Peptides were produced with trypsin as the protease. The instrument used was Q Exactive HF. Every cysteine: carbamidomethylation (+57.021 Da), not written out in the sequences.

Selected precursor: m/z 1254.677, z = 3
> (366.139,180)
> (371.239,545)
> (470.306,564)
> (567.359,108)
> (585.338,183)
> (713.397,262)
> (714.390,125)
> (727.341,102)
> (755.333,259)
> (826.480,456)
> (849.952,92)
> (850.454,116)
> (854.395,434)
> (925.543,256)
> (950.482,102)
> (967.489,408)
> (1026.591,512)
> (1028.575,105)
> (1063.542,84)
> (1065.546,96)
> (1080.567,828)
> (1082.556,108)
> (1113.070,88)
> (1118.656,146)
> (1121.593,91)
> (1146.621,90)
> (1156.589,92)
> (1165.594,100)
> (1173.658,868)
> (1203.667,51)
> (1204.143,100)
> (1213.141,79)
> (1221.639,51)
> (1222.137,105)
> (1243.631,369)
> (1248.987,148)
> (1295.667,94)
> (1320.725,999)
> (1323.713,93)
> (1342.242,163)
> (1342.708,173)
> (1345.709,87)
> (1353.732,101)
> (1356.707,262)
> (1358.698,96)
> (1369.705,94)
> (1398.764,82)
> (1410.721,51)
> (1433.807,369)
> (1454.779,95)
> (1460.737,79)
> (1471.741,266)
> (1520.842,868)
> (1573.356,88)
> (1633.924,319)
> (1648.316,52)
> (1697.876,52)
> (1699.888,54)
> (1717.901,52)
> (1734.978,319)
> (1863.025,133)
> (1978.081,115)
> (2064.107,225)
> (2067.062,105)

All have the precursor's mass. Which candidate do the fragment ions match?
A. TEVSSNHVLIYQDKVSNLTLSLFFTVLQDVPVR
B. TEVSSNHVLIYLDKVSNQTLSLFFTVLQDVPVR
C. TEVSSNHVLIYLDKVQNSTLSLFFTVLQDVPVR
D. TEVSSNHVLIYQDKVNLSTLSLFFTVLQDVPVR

Which one? B, TEVSSNHVLIYLDKVSNQTLSLFFTVLQDVPVR. The counts of b and y ions that match are 20 for A, 27 for B, 25 for C and 20 for D.

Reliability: 99%
Peaks accounted for:
y3: 371.239
y4: 470.306
y5: 585.338
y6: 713.397
b7: 755.333
y7: 826.480
b15 2+: 849.952
b15 2+ isotope: 850.454
b8: 854.395
y8: 925.543
b17 2+: 950.482
b9: 967.489
y9: 1026.591
b10-NH3: 1063.542
b10: 1080.567
b20-NH3 2+: 1113.070
b20 2+: 1121.593
b21-NH3 2+: 1156.589
y10: 1173.658
y21 2+: 1203.667
b22-NH3 2+: 1213.141
b22 2+: 1221.639
b22 2+ isotope: 1222.137
b11: 1243.631
p-NH3 3+: 1248.987
y11: 1320.725
b12: 1356.707
b25-NH3 2+: 1410.721
y12: 1433.807
b13: 1471.741
y13: 1520.842
y14: 1633.924
y15: 1734.978
y16: 1863.025
y18: 2064.107